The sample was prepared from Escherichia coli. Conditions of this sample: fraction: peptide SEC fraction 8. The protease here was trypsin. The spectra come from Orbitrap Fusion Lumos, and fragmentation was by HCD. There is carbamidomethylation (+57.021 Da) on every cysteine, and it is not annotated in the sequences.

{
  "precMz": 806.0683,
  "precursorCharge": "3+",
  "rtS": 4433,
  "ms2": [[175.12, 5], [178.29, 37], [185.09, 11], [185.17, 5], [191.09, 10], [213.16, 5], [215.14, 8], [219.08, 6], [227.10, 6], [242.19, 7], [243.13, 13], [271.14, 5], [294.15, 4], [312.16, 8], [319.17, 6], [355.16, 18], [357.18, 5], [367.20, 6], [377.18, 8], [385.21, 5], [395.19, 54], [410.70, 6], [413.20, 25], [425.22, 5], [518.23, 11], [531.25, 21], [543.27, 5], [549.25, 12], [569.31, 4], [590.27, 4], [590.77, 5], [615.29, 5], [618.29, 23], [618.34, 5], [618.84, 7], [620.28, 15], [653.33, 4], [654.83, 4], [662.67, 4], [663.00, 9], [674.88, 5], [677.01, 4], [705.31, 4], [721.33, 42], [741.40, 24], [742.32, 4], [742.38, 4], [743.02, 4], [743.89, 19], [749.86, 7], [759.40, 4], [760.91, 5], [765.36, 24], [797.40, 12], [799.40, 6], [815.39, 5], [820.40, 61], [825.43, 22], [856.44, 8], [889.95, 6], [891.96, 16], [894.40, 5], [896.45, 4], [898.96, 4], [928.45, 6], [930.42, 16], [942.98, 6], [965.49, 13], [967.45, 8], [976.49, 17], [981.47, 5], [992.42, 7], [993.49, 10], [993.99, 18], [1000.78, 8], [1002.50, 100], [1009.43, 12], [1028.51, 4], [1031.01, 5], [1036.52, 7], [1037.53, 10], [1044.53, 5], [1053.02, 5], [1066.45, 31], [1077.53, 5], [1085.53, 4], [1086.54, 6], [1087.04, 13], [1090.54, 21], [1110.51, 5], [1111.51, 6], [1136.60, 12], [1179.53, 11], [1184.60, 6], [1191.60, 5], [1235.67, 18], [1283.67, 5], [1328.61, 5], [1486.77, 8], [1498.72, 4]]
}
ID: [Gln->pyro-Glu]-QVTTPEQYPLSVNGVVTACNQK
Assignment confidence: strong
Formula: C104H166N28O36S
Calculated monoisotopic mass: 2415.1740 Da
Error: +3.7 ppm
Bonds covered: 10 of 21
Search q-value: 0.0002
Species: Escherichia coli
What each peak is:
227.10: PE internal
271.14: VNG internal
294.15: b3-H2O
312.16: b3
355.16: PEQ internal
385.21: a4
395.19: b4-H2O
410.70: y7++
413.20: b4
518.23: PEQY internal
549.25: y4
620.28: y5
721.33: y6
743.89: y14++
820.40: y7
825.43: y15++
930.42: b8
976.49: y9
993.49: y18-H2O++
993.99: y18-NH3++
1002.50: y18++
1053.02: y19++
1090.54: y10
1486.77: y14